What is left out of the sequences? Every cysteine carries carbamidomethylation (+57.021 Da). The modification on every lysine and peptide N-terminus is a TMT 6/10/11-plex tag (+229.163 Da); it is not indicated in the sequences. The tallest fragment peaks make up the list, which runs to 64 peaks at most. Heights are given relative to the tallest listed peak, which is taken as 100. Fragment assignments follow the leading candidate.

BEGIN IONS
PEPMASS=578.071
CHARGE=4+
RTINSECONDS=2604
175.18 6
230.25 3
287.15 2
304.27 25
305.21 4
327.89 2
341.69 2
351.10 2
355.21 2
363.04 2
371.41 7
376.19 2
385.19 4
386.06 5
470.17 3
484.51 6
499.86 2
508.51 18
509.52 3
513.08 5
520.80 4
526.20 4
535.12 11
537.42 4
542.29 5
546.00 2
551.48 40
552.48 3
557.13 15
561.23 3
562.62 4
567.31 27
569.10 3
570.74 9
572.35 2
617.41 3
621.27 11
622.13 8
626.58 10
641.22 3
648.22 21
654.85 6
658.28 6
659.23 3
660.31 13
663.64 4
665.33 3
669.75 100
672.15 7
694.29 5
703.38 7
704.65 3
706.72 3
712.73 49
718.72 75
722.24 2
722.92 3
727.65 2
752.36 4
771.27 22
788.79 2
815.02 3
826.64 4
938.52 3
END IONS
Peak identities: y1 +R = 175.18, y2 +E = 304.27, y4 +QE = 561.23, y5 +P = 658.28, y8(2+) +PEK = 621.27, y9(2+) +T = 672.15, y11(2+) +PT = 771.27, b8(2+) = 535.12, b10(2+) +PE = 648.22, b11(2+) +K = 826.64, b11(3+) = 551.48, b13(3+) +PQ = 626.58, b14(3+) +E = 669.75, b15(3+) +E = 712.73, y6(2+) or y11-H2O(3+) = 508.51, y5 13C = 659.23
First choice: RPAQSPTTPEKPQEER
Certainty: 99%
Mods: only the fixed ones
Calculated monoisotopic mass: 2308.2541 Da
Intensity explained: 54%
Cleavages seen: 9 of 15
Species: Paratrimastix pyriformis
Order not shown by the fragments: R1-S5, P6-T7, P9-E10

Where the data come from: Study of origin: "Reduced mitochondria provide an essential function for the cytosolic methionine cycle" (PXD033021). The sample is from Paratrimastix pyriformis. Sample conditions: material: cells; tmt channels: differential centrifugation subcellular fractions (LOPIT). Proteolytic enzyme: trypsin. Tandem mass spectra were obtained on Orbitrap Fusion by means of CID fragmentation. MS2 resolution: low (0.5 m/z tolerance).